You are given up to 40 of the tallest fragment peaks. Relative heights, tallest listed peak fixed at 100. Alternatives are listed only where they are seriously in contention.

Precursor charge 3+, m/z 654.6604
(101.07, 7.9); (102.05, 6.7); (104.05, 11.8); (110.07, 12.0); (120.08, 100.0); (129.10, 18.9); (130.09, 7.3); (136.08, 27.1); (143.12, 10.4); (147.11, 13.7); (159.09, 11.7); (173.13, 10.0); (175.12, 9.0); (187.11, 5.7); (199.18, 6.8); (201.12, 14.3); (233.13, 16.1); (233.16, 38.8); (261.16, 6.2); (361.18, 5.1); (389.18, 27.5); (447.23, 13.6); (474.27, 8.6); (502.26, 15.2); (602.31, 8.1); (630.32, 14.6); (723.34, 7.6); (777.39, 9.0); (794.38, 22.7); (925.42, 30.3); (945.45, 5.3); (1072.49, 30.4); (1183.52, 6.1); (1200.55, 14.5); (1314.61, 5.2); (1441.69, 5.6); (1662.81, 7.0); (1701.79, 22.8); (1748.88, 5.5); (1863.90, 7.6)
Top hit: IFPYGAIQFMAFEHYK (firm, 99%)
Elemental formula: C97H132N20O22S
Matched intensity: 76%
Bonds covered: 9 of 15
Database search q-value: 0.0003
Identified fragments:
- 101.07: imm. Q
- 102.05: imm. E
- 104.05: imm. M
- 110.07: imm. H
- 120.08: imm. F
- 129.10: y1-H2O
- 130.09: y1-NH3
- 136.08: imm. Y
- 147.11: y1
- 233.16: a2
- 261.16: b2
- 389.18: y6-NH3++
- 447.23: y3
- 502.26: int. PYGAI
- 630.32: int. PYGAIQ
- 723.34: y5
- 794.38: y6
- 925.42: y7
- 1072.49: y8
- 1183.52: y9-NH3
- 1200.55: y9
- 1441.69: y12
- 1701.79: y14

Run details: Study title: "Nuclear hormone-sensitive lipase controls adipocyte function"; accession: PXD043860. The sample analysed here came from Homo sapiens. Cleaved with trypsin. The spectra were recorded on Q Exactive. The peak lists were processed by MaxQuant, which moves fragments of known charge to their 1+ m/z.